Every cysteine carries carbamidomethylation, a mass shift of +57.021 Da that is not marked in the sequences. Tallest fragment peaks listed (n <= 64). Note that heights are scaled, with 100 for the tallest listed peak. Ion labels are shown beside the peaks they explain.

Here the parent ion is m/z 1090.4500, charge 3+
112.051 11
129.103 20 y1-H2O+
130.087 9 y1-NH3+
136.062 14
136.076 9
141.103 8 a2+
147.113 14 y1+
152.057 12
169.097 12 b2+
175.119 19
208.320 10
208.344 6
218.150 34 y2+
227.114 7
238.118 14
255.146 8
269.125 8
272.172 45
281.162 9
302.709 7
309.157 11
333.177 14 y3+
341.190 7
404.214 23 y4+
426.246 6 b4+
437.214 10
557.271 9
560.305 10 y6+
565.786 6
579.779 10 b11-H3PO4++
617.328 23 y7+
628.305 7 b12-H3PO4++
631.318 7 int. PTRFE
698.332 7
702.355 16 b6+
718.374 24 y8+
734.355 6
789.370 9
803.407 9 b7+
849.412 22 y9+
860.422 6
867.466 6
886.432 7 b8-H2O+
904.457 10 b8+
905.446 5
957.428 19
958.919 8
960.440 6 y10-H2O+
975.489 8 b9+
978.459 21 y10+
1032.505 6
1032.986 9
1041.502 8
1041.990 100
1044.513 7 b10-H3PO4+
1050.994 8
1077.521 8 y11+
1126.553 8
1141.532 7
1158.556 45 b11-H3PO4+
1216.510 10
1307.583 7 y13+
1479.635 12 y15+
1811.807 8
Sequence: APTRFETTAS[Phospho]NPAS[Phospho]AQGDDDVEMTGGVADAK (99%)
Elemental formula: C127H203N37O58P2S
Theoretical neutral mass: 3268.3269 Da
Precursor error: +0.4 ppm
Cleavages seen: 18 of 30
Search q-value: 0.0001
From protein: WHIM1 domain-containing protein (NCU00412, Q7RYP9)
Residues: 381-411
Organism: Neurospora crassa
Observed mass: 3268.328 Da
Stretches of unproven order: A1-P2, T3-R4, F5-E6, S10-Q16, G17-D18, G26-V27

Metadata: Sample: Neurospora crassa. Experimental condition: strain: FGSC 2489; genotype: wild type; medium: Vogel's salts, pre-grown on 2% sucrose; treatment: glucomannodextrins; dose: 2 mM; time: 2 minute; extract: IMAC phosphopeptide enrichment. Digestion enzyme: trypsin. The spectra were recorded on Q Exactive.